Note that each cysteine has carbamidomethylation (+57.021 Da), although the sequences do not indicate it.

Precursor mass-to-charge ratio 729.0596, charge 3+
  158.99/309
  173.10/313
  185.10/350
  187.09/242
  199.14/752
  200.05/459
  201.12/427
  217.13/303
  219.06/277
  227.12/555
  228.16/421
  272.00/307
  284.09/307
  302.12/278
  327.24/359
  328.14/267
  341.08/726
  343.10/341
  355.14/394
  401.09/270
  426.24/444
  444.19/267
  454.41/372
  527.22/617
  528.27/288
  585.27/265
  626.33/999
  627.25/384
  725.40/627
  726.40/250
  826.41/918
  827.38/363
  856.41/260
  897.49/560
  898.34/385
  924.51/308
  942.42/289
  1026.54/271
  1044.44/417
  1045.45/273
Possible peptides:
1. LINLVDWSEAFATVVTAAEK[Label:13C(6)15N(2)]: 99%
Modifications: a heavy SILAC label on K20 | Error: +0.5 ppm | Matched intensity: 62% | Cleavages seen: 11 of 19 | Protein's organism: Homo sapiens | Order taken from the database: L4-A10, E19-K20
Peak annotations:
626.33  y6
826.41  y8
199.14  a2
341.08  b3
725.40  y7
527.22  y5
897.49  y9
227.12  b2
426.24  y4
1044.44  y10
355.14  y3
898.34  y9 iso1
627.25  y6 iso1
827.38  y8 iso1
158.99  imm W
284.09  y2
942.42  b18-H2O++
528.27  y5 iso1
1045.45  y10 iso1
1026.54  y10-H2O
726.40  y7 iso1

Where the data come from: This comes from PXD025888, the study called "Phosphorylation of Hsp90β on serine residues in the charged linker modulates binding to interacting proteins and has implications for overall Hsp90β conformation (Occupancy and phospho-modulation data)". The sample derives from Homo sapiens. MS/MS acquired on Orbitrap Fusion. MS2 resolution: low (0.5 m/z tolerance).